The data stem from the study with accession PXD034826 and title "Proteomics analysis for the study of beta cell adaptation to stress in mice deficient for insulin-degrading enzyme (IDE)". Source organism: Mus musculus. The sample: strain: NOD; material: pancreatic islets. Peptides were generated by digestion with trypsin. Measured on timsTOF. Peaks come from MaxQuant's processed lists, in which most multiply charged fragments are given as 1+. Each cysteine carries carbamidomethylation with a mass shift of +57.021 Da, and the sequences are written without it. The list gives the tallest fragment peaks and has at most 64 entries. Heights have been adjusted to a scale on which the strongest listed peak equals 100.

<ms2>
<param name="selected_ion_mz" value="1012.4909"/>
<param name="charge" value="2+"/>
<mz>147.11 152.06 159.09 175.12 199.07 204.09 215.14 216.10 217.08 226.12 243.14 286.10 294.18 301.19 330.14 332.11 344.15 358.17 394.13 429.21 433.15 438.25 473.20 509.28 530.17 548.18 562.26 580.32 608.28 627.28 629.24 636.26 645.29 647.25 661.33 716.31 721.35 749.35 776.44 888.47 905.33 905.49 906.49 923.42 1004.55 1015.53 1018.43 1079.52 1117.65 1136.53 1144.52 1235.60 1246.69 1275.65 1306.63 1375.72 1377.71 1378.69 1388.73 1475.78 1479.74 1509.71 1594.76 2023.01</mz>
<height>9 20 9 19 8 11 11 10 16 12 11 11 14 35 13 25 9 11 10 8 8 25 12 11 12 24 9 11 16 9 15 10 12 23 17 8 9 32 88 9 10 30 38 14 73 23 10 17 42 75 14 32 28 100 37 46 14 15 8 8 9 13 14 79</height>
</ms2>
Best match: NKDDYIPYPSIDEVVEK, probability 90%
Formula: C91H138N20O32; Precursor mass error: -5.6 ppm; Cleavages seen: 8 of 16; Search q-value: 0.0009; Protein: Rap1 GTPase-activating protein 2 (Rap1gap2, Q5SVL6); Residues: 62-78; Taxon: Mus musculus; Measured neutral mass: 2022.967 Da
Fragment assignments: 147.11 is y(1), 226.12 is b(2)-NH3, 243.14 is b(2), 358.17 is b(3), 473.20 is b(4), 636.26 is b(5), 721.35 is a(6), 749.35 is b(6), 1015.53 is y(9), 1275.65 is y(11), 1306.63 is b(11), 1388.73 is y(12)